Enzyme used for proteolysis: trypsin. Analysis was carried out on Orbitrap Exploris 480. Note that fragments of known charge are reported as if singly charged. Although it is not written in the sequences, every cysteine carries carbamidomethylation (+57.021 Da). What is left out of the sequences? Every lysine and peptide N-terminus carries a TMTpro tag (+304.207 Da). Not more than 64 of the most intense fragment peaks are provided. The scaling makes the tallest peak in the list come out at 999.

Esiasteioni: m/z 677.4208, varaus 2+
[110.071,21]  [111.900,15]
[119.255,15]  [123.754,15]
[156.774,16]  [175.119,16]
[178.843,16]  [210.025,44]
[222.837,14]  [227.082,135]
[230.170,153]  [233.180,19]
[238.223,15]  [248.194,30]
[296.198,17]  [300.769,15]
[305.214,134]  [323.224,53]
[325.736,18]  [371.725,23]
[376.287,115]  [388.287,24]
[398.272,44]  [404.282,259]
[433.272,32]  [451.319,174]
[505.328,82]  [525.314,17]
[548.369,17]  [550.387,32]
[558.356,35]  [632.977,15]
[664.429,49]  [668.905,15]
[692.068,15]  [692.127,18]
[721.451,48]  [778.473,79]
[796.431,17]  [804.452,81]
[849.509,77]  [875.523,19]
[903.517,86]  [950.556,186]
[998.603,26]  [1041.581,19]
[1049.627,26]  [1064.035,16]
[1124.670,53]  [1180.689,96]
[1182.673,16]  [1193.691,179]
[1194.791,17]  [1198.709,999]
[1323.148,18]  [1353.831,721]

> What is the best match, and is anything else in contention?
* VTAGGNVK (firm, 99%)

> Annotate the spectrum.
451.319 -> y1 | 550.387 -> y2 | 664.429 -> y3 | 721.451 -> y4 | 778.473 -> y5 | 849.509 -> y6 | 950.556 -> y7 | 404.282 -> b1 | 505.328 -> b2 | 804.452 -> b6 | 903.517 -> b7 | 558.356 -> b3-H2O | 376.287 -> a1 | 548.369 -> a3 | 875.523 -> a7 | 668.905 -> precursor-NH3(2+) | 1353.831 -> precursor | 305.214 -> intact tag

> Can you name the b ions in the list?
b1, b2, b6 and b7.